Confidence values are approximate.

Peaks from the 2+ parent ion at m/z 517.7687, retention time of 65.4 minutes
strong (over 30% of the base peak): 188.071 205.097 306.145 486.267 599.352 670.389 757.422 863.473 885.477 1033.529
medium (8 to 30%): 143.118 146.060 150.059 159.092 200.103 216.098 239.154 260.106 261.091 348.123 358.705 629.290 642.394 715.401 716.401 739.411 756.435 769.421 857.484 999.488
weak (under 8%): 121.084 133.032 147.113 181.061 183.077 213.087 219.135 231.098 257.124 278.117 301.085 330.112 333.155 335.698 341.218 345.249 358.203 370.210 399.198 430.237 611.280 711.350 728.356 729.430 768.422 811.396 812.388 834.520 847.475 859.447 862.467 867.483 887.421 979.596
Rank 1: RLTDLASQM, 99%
Modifications: none
Molecular formula: C42H75N13O15S
Theoretical neutral mass: 1033.5226 Da
Error: +0.2 ppm
Intensity explained: 42%
Order not fixed by the main ion series: R1-D4
Labelled peaks:
y1+: 150.06
y2+: 278.12
b4+: 486.27
b5+: 599.35
b6+: 670.39
b6++: 335.70
b7+: 757.42
b8+: 885.48
y2-H2O+: 260.11
y2-NH3+: 261.09
y3-NH3+: 348.12
b7-H2O+: 739.41
b7-H2O++: 370.21
a6+: 642.39
a7+: 729.43
a8+: 857.48

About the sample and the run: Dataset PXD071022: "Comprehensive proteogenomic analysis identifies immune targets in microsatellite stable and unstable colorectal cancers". Sample species: Homo sapiens. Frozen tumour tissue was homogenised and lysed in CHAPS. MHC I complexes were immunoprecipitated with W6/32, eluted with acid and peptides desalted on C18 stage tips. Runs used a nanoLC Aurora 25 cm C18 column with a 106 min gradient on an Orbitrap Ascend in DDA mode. Conditions of this sample: material: primary tumor tissue (colon); clinical group: gastrointestinal stromal tumor; extract: HLA class I peptides (W6/32 immunoprecipitation). Protease treatment was omitted before the peptides were measured. The instrument used was Orbitrap Ascend.